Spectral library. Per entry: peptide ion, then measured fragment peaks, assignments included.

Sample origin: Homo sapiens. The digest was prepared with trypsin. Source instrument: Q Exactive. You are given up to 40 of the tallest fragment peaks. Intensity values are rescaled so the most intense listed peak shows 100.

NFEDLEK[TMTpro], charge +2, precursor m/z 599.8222
262.121 56% [b2]
305.217 6% [tag ion]
323.228 8%
374.137 8% [b3-NH3]
391.164 24% [b3]
402.133 5%
451.328 100% [y1]
489.163 7% [b4-NH3]
506.191 15% [b4]
508.346 17%
562.355 11% [y2-H2O]
580.366 94% [y2]
614.400 6%
637.388 11%
693.453 29% [y3]
706.323 8%
808.480 62% [y4]
937.524 51% [y5]
1070.868 19%
How sure: fairly high, 90%

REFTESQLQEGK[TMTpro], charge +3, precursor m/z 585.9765
388.287 3%
433.218 3% [b3]
451.323 8% [y1]
459.372 2%
508.340 61% [y2]
516.253 3% [b4-H2O]
534.265 4% [b4]
564.352 2%
619.373 7% [y3-H2O]
635.312 3% [a5]
637.383 51% [y3]
663.308 26% [b5]
722.344 3% [a6]
732.329 5% [b6-H2O]
748.415 19% [y4-NH3]
750.340 14% [b6]
765.440 17% [y4]
850.403 16% [a7]
878.398 100% [b7]
963.486 26% [a8]
991.480 30% [b8]
1119.537 12% [b9]
How sure: high, 99%

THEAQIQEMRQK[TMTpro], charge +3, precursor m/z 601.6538
433.762 5% [y4^2]
439.192 12% [b4]
451.318 10% [y1]
456.218 3%
562.313 4% [y6^2]
567.250 9% [b5]
567.970 2% [y11^3]
579.378 6% [y2]
618.855 10% [y7^2]
680.333 9% [b6]
682.883 13% [y8^2]
718.402 46% [y9^2]
782.922 100% [y10^2]
1275.661 22%
1279.676 22%
1404.699 54%
1408.715 56%
How sure: high, 99%